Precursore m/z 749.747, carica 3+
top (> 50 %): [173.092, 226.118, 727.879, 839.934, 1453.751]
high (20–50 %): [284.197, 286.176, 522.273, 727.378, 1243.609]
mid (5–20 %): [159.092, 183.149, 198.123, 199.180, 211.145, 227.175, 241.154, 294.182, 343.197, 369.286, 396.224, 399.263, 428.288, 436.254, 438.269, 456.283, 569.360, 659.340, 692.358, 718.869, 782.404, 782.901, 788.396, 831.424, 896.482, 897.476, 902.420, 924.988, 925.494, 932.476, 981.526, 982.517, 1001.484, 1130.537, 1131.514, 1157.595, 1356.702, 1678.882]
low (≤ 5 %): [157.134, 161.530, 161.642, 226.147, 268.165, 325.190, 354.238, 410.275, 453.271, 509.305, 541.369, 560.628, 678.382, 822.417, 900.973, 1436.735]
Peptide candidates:
1. TAILGLPQPLLEVNEHPMFK (confidence 99%)
Molecular formula: C104H167N25O28S | Share of listed intensity explained: 85% | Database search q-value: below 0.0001 | Neutral mass: 2246.219 Da
Assigned peaks: 226.118 [int. PQ], 1453.751 [y(12)], 839.934 [y(14)^2+], 173.092 [b(2)], 727.879 [y(12)^2+ isotope], 286.176 [b(3)], 727.378 [y(12)^2+], 522.273 [y(4)], 1243.609 [y(10)], 284.197 [int. ILG], 1130.537 [y(9)], 199.180 [int. IL-CO], 456.283 [b(5)], 198.123 [int. PQ-CO], 902.420 [y(7)], 438.269 [b(5)-H2O], 1001.484 [y(8)], 782.901 [y(13)-NH3^2+], 227.175 [int. IL], 925.494 [y(16)^2+ isotope], 428.288 [a(5)], 831.424 [y(14)-NH3^2+], 981.526 [y(17)^2+], 211.145 [int. LP], 183.149 [int. LP-CO], 896.482 [y(15)^2+], 1678.882 [y(14)], 782.404 [y(13)-H2O^2+], 659.340 [y(5)], 436.254 [int. LPQP], 924.988 [y(16)^2+], 294.182 [y(2)], 399.263 [b(4)], 1356.702 [y(11)], 396.224 [int. GLPQ], 569.360 [b(6)], 718.869 [y(12)-NH3^2+], 678.382 [int. PQPLLE], 268.165 [b(3)-H2O], 453.271 [int. PLLE], 1436.735 [y(12)-NH3], 541.369 [a(6)]

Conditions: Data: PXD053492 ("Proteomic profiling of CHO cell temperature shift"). The sample comes from Cricetulus griseus. Recorded for this sample: strain: CHO-K1 (monoclonal antibody producing); material: cells; medium: SFM-II; treatment: 37 °C (no shift). Digestion protease: trypsin. Mass spectrometer: Orbitrap Eclipse. Fragmentation method: HCD.